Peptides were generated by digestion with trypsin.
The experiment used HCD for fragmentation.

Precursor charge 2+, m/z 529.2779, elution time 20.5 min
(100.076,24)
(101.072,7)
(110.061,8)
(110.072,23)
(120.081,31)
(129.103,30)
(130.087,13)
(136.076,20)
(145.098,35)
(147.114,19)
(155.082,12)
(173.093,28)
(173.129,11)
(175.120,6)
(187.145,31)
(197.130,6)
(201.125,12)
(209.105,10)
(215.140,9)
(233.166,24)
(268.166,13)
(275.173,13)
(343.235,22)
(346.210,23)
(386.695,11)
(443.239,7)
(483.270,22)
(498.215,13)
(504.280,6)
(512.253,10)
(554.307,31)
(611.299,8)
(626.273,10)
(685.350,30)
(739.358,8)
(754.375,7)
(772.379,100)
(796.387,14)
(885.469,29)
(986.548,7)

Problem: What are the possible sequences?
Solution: ATLSMAHAGAK [almost certain]

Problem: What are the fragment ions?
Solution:
147.11  y1
275.17  y3
346.21  y4
483.27  y5
554.31  y6
685.35  y7
772.38  y8
386.70  y8++
885.47  y9
443.24  y9++
173.09  b2
129.10  y1-H2O
130.09  y1-NH3
201.13  y2-NH3
754.38  y8-H2O
155.08  b2-H2O
268.17  b3-H2O
145.10  a2
187.15  internal TL-CO
197.13  internal TL-H2O
209.11  internal AH
215.14  internal TL
110.07  Imm-H

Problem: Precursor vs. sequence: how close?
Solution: The calculated value is m/z 529.2766, and the resulting error is +2.5 ppm.

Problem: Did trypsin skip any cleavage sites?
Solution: There are none.

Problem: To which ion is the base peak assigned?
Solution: Assignment for m/z 772.379: y8, i.e. the last 8 residues (SMAHAGAK), charge 1+.